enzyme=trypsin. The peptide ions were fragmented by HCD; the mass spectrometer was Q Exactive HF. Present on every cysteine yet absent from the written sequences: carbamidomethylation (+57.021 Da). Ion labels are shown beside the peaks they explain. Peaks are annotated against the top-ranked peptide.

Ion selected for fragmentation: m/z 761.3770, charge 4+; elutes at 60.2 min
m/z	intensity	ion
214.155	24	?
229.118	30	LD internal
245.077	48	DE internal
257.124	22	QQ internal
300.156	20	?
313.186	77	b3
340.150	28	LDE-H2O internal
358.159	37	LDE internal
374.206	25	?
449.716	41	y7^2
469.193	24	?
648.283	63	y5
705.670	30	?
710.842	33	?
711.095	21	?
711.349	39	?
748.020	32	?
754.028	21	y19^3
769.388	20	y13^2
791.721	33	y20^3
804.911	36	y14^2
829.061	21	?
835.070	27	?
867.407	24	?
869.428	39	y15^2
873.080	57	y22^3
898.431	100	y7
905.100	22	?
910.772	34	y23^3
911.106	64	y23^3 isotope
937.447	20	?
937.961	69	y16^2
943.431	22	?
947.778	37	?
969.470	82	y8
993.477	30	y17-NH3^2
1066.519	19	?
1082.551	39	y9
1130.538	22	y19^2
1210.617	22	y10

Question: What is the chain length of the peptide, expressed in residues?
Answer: 26 residues.

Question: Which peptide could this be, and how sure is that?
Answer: LAQLDELEQQHEAAQQQLAHLCQNAR [secure, 99%]

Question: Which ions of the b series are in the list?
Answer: b3.

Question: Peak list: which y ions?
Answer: y5, y7, y8, y9, y10, y13, y14, y15, y16, y19, y20, y22 and y23.

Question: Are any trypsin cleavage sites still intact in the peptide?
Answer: No site was missed.